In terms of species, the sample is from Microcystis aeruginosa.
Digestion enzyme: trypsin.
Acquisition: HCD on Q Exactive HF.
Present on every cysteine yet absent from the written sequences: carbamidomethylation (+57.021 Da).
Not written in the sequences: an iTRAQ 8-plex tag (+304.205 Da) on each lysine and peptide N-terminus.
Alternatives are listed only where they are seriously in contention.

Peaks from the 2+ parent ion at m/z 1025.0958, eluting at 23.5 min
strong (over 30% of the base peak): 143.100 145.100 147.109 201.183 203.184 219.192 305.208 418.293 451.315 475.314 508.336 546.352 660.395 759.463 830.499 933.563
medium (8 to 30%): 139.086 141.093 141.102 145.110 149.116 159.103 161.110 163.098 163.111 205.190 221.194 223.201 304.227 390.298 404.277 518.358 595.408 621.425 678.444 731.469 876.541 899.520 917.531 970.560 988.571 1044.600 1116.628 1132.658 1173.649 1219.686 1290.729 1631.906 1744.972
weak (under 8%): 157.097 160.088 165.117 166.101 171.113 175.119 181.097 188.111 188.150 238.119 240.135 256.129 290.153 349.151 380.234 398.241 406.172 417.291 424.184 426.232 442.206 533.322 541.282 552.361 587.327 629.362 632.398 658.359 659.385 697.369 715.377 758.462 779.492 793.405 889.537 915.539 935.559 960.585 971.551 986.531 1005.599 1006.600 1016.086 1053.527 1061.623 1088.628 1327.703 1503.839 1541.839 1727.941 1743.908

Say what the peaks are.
[(451.315, "y1 +K"), (508.336, "y2 +G"), (621.425, "y3 +L"), (678.444, "y4 +G"), (779.492, "y5 +T"), (876.541, "y6 +P"), (933.563, "y7 +G"), (1061.623, "y8 +Q"), (1132.658, "y9 +A"), (1219.686, "y10 +S"), (1290.729, "y11 +A"), (1503.839, "y13 +NV"), (1631.906, "y15 +GA"), (418.293, "b1 +L"), (475.314, "b2 +G"), (546.352, "b3 +A"), (660.395, "b4 +N"), (759.463, "b5 +V"), (830.499, "b6 +A"), (917.531, "b7 +S"), (988.571, "b8 +A"), (1116.628, "b9 +Q"), (1173.649, "b10 +G"), (1541.839, "b14"), (915.539, "y7-H2O"), (1044.600, "y8-NH3"), (899.520, "b7-H2O"), (970.560, "b8-H2O"), (971.551, "b8-NH3"), (390.298, "a1"), (518.358, "a3"), (632.398, "a4"), (731.469, "a5"), (889.537, "a7"), (1088.628, "a9"), (1016.086, "parent-H2O++"), (171.113, "VA internal"), (238.119, "GPT-H2O internal"), (256.129, "GPT internal"), (426.232, "PTGLG internal"), (305.208, "intact tag")]

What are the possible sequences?
LGANVASAQGPTGLGK
Match probability: 0.99
Alternative assignments: none found

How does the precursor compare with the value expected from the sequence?
Computed m/z 1025.0993, giving -3.4 ppm error.

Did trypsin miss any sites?
None.

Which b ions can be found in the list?
b1, b2, b3, b4, b5, b6, b7, b8, b9, b10 and b14.